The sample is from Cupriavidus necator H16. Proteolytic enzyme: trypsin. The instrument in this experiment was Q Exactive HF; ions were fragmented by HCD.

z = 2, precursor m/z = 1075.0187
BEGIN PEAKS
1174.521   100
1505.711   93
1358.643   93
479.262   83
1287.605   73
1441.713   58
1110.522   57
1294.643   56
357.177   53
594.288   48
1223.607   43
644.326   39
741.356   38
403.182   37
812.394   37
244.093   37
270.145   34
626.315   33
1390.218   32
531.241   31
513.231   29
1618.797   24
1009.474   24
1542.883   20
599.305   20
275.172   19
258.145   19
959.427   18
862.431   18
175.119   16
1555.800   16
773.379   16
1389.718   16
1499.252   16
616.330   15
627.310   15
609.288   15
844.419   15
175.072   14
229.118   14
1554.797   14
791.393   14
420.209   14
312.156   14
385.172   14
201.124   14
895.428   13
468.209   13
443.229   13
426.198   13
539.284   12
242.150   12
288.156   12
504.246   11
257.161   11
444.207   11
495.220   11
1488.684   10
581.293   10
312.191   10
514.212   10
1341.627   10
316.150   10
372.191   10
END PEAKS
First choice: SSLN(deam)QLFALTNM(ox)AFDGFQK (99%)
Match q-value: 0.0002
Order not fixed by the main ion series: T10-N11, G16-F17, Q18-K19
Annotated peaks: {"b2": 175.072, "internal-SL": 201.124, "internal-LN(deam)": 229.118, "internal-QL": 242.150, "internal-N(deam)Q": 244.093, "y2-H2O": 257.161, "y2-NH3": 258.145, "b3-H2O": 270.145, "y2": 275.172, "b3": 288.156, "internal-SLN(deam)": 316.150, "internal-LN(deam)Q": 357.177, "b4-H2O": 385.172, "b4": 403.182, "internal-SLN(deam)Q": 444.207, "y4": 479.262, "internal-N(deam)QLF": 504.246, "b5-H2O": 513.231, "b5-NH3": 514.212, "b5": 531.241, "y5": 594.288, "a6": 616.330, "b6-H2O": 626.315, "b6": 644.326, "y6": 741.356, "b7-H2O": 773.379, "b7": 791.393, "y7": 812.394, "b8-H2O": 844.419, "b8": 862.431, "y8-CH4SO": 895.428, "y8": 959.427, "y9-CH4SO": 1009.474, "y10-CH4SO": 1110.522, "y10": 1174.521, "y11-CH4SO": 1223.607, "y11": 1287.605, "y12-CH4SO": 1294.643, "y12-NH3": 1341.627, "y12": 1358.643, "y13-CH4SO": 1441.713, "y13-NH3": 1488.684, "y13": 1505.711, "y14-CH4SO": 1554.797, "y14-CH4SO iso1": 1555.800, "y14": 1618.797}